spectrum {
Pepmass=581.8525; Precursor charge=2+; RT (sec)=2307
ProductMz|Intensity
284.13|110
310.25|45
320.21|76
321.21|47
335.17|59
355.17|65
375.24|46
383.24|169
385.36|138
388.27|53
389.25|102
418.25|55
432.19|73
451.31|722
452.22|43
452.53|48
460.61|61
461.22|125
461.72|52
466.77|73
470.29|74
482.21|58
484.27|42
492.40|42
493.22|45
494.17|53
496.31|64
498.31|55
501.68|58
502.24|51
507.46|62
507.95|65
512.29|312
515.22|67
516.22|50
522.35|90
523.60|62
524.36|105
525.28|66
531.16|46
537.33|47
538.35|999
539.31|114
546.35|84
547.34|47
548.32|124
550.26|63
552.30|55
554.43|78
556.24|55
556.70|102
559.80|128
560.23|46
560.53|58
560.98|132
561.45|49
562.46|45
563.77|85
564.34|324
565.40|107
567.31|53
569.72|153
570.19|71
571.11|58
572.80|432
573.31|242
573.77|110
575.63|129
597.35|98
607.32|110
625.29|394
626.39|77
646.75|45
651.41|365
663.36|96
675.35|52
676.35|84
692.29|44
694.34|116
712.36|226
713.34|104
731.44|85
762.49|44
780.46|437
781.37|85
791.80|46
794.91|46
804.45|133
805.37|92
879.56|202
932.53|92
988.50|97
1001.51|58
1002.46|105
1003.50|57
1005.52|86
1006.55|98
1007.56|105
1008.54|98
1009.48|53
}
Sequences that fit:
- SPVVELSK(tmtpro) (98%)
Mods: a TMTpro tag on K8
Theoretical neutral mass: 1161.6930 Da
Error: -2.2 ppm
Bonds covered: 5 of 7
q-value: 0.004
From protein: Beta-adrenergic receptor kinase 1 (GRK2, P25098)
Order taken from the database: S1-V3
Fragment assignments:
538.35	y2
451.31	y1
780.46	y4
572.80	precursor-18^2
625.29	b6
651.41	y3
512.29	b5
712.36	b7
879.56	y5
383.24	b4
694.34	b7-18
539.31	y2 13C
607.32	b6-18
284.13	b3
713.34	b7 13C
597.35	a6
781.37	y4 13C
626.39	b6 13C
355.17	a4
494.17	b5-18
762.49	y4-18
452.22	y1 13C
484.27	a5

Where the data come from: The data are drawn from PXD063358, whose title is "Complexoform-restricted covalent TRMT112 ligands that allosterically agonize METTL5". The sample was sourced from Homo sapiens. Recorded for this sample: strain: Ramos; material: cells; extract: streptavidin enrichment of probe-labelled proteins (protein-directed ABPP); method: TMT multiplex, MS3, Orbitrap; multiplexed conditions: DMSO or competitors FWG-1A, FWG-1B, FWG-2A, FWG-2B (50 µM, 3 h) followed by alkyne probes FWG-3A, FWG-3B, FWG-4A, FWG-4B (10 µM, 1 h); fraction: 05. Digestion was done with trypsin. Note that fragmentation was by CID. Expect fragment mass errors of up to 0.5 m/z.